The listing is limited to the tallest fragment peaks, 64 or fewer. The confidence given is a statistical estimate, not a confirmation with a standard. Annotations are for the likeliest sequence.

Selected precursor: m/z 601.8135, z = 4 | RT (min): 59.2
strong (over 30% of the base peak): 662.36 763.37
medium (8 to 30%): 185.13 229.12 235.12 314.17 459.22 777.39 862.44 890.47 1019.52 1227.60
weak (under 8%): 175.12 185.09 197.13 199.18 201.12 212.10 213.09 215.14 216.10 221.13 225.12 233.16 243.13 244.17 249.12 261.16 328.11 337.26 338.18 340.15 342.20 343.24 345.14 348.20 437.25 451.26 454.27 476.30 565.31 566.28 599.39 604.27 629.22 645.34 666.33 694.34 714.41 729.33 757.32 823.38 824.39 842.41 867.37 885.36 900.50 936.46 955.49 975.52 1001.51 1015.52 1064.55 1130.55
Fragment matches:
343.24 y3
599.39 y5
714.41 y6
900.50 y7
1015.52 y8
1130.55 y9
1227.60 y10
476.30 b4
197.13 b5+++
1064.55 b9
454.27 y4-NH3
Match: IKPHLMSQELPDDWDKQPVK, very likely, 90%
PTMs: none | Molecular formula: C108H170N28O32S | Calculated mass: 2403.2257 Da | Error: -0.3 ppm | Explained intensity: 12% | Observed mass: 2403.225 Da

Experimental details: This sample is of Ovis aries origin. Sample details: material: primary lymphatic muscle cells (cultured); medium: DMEM high glucose with 10% fetal bovine serum; pooling: cells pooled from three sheep by leg of origin. Digestion: trypsin. Instrument for these spectra: Q Exactive.